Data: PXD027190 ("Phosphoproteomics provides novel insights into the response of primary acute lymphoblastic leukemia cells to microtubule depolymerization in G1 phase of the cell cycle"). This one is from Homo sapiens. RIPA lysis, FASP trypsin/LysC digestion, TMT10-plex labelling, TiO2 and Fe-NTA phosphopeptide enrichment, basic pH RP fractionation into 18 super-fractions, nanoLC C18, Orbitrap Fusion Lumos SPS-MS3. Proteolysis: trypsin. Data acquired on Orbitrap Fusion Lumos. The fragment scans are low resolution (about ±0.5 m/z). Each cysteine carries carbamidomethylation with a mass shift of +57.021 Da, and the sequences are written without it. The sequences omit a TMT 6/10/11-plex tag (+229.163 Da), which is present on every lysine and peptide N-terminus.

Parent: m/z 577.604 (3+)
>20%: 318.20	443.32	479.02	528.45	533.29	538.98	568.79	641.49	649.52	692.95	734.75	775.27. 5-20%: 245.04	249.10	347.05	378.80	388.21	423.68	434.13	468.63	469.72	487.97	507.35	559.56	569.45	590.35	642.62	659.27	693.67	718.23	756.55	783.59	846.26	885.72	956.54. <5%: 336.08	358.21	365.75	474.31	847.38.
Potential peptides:
#1 NLALDEAGQRST(ph)M(ox) - toss-up, 50%
#2 NLALDEAGQRS(ph)TM(ox) - toss-up, 45%
Protein: Plasma membrane ascorbate-dependent reductase CYBRD1 (CYBRD1, Q53TN4)
Species: Homo sapiens
What each peak is, taking the likeliest candidate:
- 649.52: b10^2+
- 479.02: b7^2+
- 443.32: b6^2+
- 692.95: b11^2+
- 775.27: y6
- 734.75: b12-H3PO4^2+
- 641.49: b4
- 528.45: b3
- 885.72: b6
- 507.35: b8^2+
- 434.13: y3
- 756.55: b5
- 590.35: y4
- 249.10: y2-H3PO4
- 846.26: y7
- 642.62: b4 M+1
- 423.68: y7^2+
- 388.21: y6^2+
- 718.23: y5
- 783.59: b12^2+
- 956.54: b7
- 347.05: y2
- 336.08: y3-H3PO4
- 847.38: y7 M+1